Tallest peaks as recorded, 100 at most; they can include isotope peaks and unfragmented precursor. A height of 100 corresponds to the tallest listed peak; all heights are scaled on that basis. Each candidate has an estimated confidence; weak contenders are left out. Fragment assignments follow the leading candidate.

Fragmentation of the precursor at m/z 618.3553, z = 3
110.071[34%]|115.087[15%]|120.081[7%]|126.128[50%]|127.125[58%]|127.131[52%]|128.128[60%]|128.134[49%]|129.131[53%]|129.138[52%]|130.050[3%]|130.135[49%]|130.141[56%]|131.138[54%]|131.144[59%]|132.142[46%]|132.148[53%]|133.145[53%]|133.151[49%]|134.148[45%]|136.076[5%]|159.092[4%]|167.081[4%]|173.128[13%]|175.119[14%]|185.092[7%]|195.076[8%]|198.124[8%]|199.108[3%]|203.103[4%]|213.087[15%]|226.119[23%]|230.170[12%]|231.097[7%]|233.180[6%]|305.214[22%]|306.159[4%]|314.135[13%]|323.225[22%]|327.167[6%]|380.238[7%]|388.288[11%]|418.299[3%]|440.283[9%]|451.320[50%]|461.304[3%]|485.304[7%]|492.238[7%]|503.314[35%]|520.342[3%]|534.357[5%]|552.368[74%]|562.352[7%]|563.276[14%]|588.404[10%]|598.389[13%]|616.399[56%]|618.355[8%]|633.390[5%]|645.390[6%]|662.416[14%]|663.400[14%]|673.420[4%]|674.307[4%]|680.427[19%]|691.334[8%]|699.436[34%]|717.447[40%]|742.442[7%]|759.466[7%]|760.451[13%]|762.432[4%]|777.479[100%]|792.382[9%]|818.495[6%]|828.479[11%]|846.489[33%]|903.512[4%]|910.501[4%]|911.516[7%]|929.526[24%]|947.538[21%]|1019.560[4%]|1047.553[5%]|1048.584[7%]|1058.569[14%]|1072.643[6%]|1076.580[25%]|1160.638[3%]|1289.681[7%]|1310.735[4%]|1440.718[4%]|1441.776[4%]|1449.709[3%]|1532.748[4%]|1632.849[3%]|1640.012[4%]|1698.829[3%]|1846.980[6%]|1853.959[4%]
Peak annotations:
- 126.128: reporter
- 127.125: reporter
- 127.131: reporter
- 128.128: reporter
- 128.134: reporter
- 129.131: reporter
- 129.138: reporter
- 130.135: reporter
- 130.141: reporter
- 131.138: reporter
- 131.144: reporter
- 132.142: reporter
- 132.148: reporter
- 133.145: reporter
- 133.151: reporter
- 134.148: reporter
- 198.124: internal PQ-CO
- 203.103: internal TE-CO
- 213.087: internal TE-H2O
- 226.119: internal PQ
- 231.097: internal TE
- 305.214: intact tag
- 327.167: internal PQT
- 380.238: y4-H2O(2+)
- 451.320: y1
- 485.304: b2-H2O
- 503.314: b2
- 534.357: y2-H2O
- 552.368: y2
- 588.404: a3
- 598.389: b3-H2O
- 616.399: b3
- 618.355: prec(3+)
- 662.416: y3-H2O
- 663.400: y3-NH3
- 680.427: y3
- 699.436: b4-H2O
- 717.447: b4
- 759.466: y4-H2O
- 760.451: y4-NH3
- 777.479: y4
- 818.495: a5
- 828.479: b5-H2O
- 846.489: b5
- 929.526: b6-H2O
- 947.538: b6
- 1048.584: a7
- 1058.569: b7-H2O
- 1076.580: b7
Putative peptide: (+304.21)-PTLTETEPQTK(+304.21) (secure)
Modified residues: a TMTpro tag on the N-terminus and a TMTpro tag on K11; Formula: C69[13C]14H139N15[15N]4O27; Theoretical neutral mass: 1852.0439 Da; Share of listed intensity explained: 81%; Bond coverage: 9 of 10; Protein match: Microtubule-associated protein 2 (Map2, P15146); Protein positions: 431-441; Taxon: Rattus norvegicus; Specificity: one end was not made by the enzyme; Residues the ladder does not order: P1-T2

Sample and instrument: The biological material was derived from Rattus norvegicus. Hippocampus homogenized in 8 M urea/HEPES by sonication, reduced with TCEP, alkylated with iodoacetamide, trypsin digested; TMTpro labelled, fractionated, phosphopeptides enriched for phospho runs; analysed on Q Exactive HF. Conditions of this sample: material: hippocampus; time: young adult (8 weeks old at start); tmt mix: ethanol gavage and water gavage rats; fraction: 23. Enzyme used for proteolysis: trypsin. The mass spectrometer used for acquisition was Q Exactive HF.